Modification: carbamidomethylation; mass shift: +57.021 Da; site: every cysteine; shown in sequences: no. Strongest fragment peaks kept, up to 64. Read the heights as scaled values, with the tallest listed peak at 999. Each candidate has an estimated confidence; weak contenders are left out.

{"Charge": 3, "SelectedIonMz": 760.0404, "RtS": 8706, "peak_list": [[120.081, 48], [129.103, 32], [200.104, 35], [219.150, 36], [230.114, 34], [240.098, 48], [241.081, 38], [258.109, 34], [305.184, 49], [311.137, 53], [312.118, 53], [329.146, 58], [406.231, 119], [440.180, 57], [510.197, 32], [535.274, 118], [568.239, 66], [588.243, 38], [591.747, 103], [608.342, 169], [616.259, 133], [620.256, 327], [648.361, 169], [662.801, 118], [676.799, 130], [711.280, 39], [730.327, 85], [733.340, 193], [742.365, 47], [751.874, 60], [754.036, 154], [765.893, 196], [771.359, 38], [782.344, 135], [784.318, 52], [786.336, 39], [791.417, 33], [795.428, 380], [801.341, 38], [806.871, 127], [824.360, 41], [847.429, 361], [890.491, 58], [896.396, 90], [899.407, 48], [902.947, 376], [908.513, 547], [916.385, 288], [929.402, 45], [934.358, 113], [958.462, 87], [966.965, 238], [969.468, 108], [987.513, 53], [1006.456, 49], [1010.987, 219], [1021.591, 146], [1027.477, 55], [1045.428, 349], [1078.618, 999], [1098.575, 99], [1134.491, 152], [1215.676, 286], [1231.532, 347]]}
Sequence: QEAQQYADEHGILFLETSAK [99%]
Mods: none; Cleavages seen: 13 of 19; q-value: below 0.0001; From protein: Rab 5 (BN1205_109320, B9QP57); Position in protein: 171-190; Measured neutral mass: 2277.099 Da; Residues whose order the peaks leave open: Q1-E2, A7-E9, S18-K20
Matched peaks: 305.18 -> y3, 406.23 -> y4, 535.27 -> y5, 648.36 -> y6, 795.43 -> y7, 908.51 -> y8, 1021.59 -> y9, 1078.62 -> y10, 1215.68 -> y11, 608.34 -> y11 2+, 765.89 -> y14 2+, 847.43 -> y15 2+, 258.11 -> b2, 329.15 -> b3, 129.10 -> y1-H2O, 902.95 -> y16-NH3 2+, 966.97 -> y17-NH3 2+, 240.10 -> b2-H2O, 241.08 -> b2-NH3, 311.14 -> b3-H2O, 312.12 -> b3-NH3, 440.18 -> b4-NH3, 568.24 -> b5-NH3, 916.39 -> b8-H2O, 1045.43 -> b9-H2O, 591.75 -> b10-H2O 2+, 620.26 -> b11-H2O 2+, 676.80 -> b12-H2O 2+, 733.34 -> b13-H2O 2+, 806.87 -> b14-H2O 2+, 230.11 -> a2, 754.04 -> prec-H2O 3+, 200.10 -> internal AQ, 120.08 -> imm. F

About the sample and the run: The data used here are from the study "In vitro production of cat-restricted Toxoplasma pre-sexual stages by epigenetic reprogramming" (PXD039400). The study covers Homo sapiens and Toxoplasma gondii RH. Conditions of this sample: strain: RH AP2XII-1 mAID / AP2XI-2 mAID; material: infected human foreskin fibroblast cells; genotype: AP2XII-1 and AP2XI-2 conditional double knockdown (auxin-inducible degron); treatment: indole-3-acetic acid (AP2 depletion); time: 48 h; medium: DMEM with 10% fetal bovine serum. Enzyme: trypsin. Acquired on Q Exactive HF.